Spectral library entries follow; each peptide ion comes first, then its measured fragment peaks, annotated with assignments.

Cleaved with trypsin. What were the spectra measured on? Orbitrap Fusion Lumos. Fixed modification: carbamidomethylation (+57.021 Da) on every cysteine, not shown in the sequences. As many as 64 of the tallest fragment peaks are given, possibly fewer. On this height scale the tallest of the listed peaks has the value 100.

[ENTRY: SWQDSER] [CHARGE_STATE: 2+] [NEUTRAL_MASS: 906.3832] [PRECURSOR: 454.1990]
Peak m/z  Height    annotation
101.071   6         immonium Q
102.055   2         immonium E
110.071   4
112.087   2         immonium R-NH3
115.050   18
119.049   2
129.102   5
130.065   5
130.086   2
132.081   24
136.076   38
147.044   2
147.113   4
157.061   2
158.092   2         y1-NH3
159.092   8         immonium W
159.112   2
167.093   5
170.060   8
175.119   18        y1
176.074   2
183.091   2
187.086   30
217.082   2         SE internal
227.065   2
229.097   3
233.092   2
246.123   66        a2
251.103   3
266.160   3
274.118   22        b2
284.172   7
300.118   2
304.161   2         y2
308.171   7
308.637   5         y5-H2O++
310.176   8
314.097   3
355.209   2
356.157   2
374.167   2         y3-NH3
391.193   35        y3
393.654   4
397.134   3
402.170   3
411.225   3
415.146   5
489.196   2         y4-NH3
505.280   2
506.220   31        y4
512.271   2
513.276   3
548.617   2
556.238   2
591.258   3
599.242   3
616.268   14        y5-H2O
617.252   36        y5-NH3
628.298   7
634.278   100       y5
705.360   2
742.326   3
743.326   12
1248.643  9
Certainty: 0.99

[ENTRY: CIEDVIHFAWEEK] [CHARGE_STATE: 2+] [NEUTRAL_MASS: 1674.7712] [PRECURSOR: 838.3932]
Peak m/z  Height    annotation
110.071   9         immonium H
129.102   8         y1-H2O
130.086   5         y1-NH3
133.043   9         a1
147.113   10        y1
155.118   5
159.091   5         immonium W
161.038   6
183.112   4
201.105   5
229.100   7
240.134   4
245.076   3         ED internal
246.127   100       a2
258.145   14        y2-H2O
274.122   25        b2
276.155   11        y2
285.133   6         HF internal
316.129   3         WE internal
338.161   3
344.145   4         EDV internal
356.172   4         HFA internal
358.159   2         IED internal
387.187   9         y3-H2O
398.218   4         IHF internal
403.165   9         b3
405.195   6         y3
465.242   3         DVIH internal
469.255   2         IHFA internal
500.183   3         b4-H2O
501.168   4
518.191   29        b4
534.238   3
542.245   4
576.279   3
589.261   4         a5
591.276   13        y4
594.287   6
617.258   9         b5
637.313   3         y10++
662.312   17        y5
671.293   7
683.346   4
701.837   3         y11++
741.357   6
784.389   4
800.335   5
809.382   24        y6
812.390   8
867.400   7         b7
928.434   3         y7-H2O
946.440   36        y7
998.471   4
1014.466  7         b8
1059.522  21        y8
1085.508  9         b9
1127.508  8
1158.594  8         y9
1256.567  4
1273.614  13        y10
1384.667  5         y11-H2O
1400.611  4         b11
1402.661  13        y11
1403.646  8
Certainty: 0.99